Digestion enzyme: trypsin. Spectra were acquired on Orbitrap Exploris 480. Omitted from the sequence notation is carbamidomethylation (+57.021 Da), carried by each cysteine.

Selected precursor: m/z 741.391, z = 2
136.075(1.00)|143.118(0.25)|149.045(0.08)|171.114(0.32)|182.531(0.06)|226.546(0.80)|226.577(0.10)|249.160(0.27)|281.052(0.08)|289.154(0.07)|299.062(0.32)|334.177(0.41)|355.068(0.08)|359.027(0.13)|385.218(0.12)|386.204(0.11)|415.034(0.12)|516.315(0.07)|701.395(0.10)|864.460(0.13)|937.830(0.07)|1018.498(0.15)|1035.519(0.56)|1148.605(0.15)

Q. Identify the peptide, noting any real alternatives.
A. AVYIGNYNALQQK
Confidence: 99%
Lower-ranked matches: none

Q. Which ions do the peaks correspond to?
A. imm. Y (136.075), a2 (143.118), b2 (171.114), b3 (334.177), y3-H2O (385.218), y3-NH3 (386.204), y4 (516.315), y6 (701.395), y7 (864.460), y9-NH3 (1018.498), y9 (1035.519), y10 (1148.605)